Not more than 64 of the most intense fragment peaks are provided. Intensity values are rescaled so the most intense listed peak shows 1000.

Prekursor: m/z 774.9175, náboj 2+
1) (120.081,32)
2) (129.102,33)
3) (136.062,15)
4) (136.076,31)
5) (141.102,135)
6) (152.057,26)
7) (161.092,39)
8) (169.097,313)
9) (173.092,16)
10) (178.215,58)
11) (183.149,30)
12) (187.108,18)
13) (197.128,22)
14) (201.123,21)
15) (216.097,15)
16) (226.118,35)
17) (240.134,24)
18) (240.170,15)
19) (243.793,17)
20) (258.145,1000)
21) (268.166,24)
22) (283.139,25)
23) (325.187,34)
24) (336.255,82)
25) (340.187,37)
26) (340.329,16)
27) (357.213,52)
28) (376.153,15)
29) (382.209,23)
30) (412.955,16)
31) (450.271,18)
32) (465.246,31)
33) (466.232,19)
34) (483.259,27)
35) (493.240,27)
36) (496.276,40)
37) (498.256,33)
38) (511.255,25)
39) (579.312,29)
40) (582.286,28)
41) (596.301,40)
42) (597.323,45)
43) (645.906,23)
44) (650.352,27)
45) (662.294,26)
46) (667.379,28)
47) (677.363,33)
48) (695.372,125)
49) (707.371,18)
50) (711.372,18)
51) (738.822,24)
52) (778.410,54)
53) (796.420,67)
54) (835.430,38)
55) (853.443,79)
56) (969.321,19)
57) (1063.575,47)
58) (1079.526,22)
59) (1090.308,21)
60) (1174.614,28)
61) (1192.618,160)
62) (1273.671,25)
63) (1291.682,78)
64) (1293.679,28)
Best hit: LAEGPQVTGPIEVPAA (0.99)
Formula: C69H113N17O23
Error: +0.6 ppm
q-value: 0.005
Organism: Homo sapiens
Observed mass: 1547.820 Da
Fragment ions:
PA-28 internal 141.10
y2 161.09
PA internal 169.10
VP internal 197.13
VT internal 201.12
PQ internal 226.12
y3-18 240.13
y3 258.15
GPI internal 268.17
GPQ internal 283.14
PQV internal 325.19
PIE internal 340.19
y4 357.21
GPQV internal 382.21
b6 596.30
a7 667.38
b7-18 677.36
b7 695.37
b8-18 778.41
b8 796.42
b9-18 835.43
b9 853.44
b11 1063.58
b12-18 1174.61
b12 1192.62
b13-18 1273.67
b13 1291.68

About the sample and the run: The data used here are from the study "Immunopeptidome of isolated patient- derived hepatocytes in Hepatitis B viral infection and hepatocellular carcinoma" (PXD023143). Sample source (organism): Homo sapiens. The sample: extract: HLA-I bound peptides (immunoprecipitation). Digestion enzyme: none used. Recorded with HCD fragmentation (instrument: Orbitrap Fusion Lumos).